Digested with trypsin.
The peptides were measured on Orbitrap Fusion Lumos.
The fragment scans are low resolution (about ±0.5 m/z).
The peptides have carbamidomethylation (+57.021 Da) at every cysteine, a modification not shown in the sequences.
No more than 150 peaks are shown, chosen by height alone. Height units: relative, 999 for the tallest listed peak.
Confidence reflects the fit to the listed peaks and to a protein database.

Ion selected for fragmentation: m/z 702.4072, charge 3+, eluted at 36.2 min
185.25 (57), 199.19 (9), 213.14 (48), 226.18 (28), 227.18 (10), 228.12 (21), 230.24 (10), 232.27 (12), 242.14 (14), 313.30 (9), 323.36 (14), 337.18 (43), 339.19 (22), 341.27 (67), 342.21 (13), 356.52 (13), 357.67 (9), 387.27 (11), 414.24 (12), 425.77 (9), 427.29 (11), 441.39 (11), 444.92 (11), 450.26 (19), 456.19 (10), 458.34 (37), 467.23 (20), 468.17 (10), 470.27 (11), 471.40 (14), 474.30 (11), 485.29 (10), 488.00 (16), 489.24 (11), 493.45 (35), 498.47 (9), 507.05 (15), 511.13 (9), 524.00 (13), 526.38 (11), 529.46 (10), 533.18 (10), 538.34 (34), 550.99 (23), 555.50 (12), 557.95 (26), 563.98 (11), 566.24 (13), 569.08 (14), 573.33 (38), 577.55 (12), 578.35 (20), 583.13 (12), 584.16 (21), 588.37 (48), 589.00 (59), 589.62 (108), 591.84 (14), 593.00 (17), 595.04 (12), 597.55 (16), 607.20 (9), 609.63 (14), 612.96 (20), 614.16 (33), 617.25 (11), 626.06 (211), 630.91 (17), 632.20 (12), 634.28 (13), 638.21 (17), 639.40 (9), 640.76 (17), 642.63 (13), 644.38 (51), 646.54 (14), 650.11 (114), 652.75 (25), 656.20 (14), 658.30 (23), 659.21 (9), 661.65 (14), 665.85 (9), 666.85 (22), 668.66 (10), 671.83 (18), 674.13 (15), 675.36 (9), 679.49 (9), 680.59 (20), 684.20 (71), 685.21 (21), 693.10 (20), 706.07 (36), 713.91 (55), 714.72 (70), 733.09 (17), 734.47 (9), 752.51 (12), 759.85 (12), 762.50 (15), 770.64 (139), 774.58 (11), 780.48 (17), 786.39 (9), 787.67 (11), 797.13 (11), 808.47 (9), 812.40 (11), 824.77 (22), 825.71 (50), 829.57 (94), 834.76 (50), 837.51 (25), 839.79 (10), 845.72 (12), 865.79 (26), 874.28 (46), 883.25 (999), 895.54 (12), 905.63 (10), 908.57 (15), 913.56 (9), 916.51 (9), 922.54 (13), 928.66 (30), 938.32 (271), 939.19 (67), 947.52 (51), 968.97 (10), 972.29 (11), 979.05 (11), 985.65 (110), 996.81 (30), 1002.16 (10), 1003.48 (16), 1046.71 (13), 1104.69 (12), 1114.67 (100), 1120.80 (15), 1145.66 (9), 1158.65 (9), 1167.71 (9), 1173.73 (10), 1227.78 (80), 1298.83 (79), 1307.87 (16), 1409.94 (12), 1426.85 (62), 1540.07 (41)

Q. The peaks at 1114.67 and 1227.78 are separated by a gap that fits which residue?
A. The gap amounts to 113.11; the matching residue is leucine or isoleucine (L/I) at residue mass 113.08.

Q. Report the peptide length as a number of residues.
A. The peptide has 20 residues.

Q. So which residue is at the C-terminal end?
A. It is arginine (R).

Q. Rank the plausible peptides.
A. {"IVQPQLQALEGVGKADLLGR": "99%"}

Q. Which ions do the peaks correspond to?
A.
  185.25 a2
  213.14 b2
  341.27 b3
  458.34 y4
  493.45 y10++
  538.34 a5
  557.95 y11++
  573.33 y5
  589.62 b11++
  626.06 y18-H2O+++ or y18-NH3+++
  644.38 y6
  650.11 y13++
  713.91 y14++
  770.64 y15++
  829.57 y8
  834.76 y16++
  883.25 y17++
  985.65 y10
  996.81 y19++
  1114.67 y11
  1227.78 y12
  1298.83 y13
  1426.85 y14
  1540.07 y15

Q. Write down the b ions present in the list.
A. b2, b3 and b11.

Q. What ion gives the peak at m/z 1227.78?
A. The annotation at m/z 1227.78 is y12, which stands for the last 12 residues (LEGVGKADLLGR), charge 1+.